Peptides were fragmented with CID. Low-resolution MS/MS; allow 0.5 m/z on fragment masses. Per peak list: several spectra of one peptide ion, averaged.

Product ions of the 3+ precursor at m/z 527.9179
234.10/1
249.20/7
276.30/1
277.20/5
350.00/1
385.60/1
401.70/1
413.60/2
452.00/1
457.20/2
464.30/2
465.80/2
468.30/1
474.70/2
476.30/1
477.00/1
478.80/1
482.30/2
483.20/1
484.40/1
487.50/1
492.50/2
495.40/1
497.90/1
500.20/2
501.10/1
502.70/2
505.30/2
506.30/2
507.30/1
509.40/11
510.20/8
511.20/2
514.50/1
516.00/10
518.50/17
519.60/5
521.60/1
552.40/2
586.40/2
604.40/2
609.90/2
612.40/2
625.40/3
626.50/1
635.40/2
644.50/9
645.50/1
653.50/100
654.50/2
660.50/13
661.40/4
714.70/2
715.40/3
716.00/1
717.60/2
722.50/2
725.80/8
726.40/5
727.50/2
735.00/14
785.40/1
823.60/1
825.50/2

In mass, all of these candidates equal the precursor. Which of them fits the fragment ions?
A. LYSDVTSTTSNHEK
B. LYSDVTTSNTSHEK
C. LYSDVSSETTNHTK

Answer: B, LYSDVTTSNTSHEK. b and y ions matched in the spectrum: 11 for A, 13 for B and 8 for C.

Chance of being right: 99%
Interpreted peaks: y4 = 500.20; y6 = 715.40; y10^2+ = 552.40; y11^2+ = 609.90; y12^2+ = 653.50; y13^2+ = 735.00; b2 = 277.20; y12-18^2+ = 644.50; y13-18^2+ = 725.80; a2 = 249.20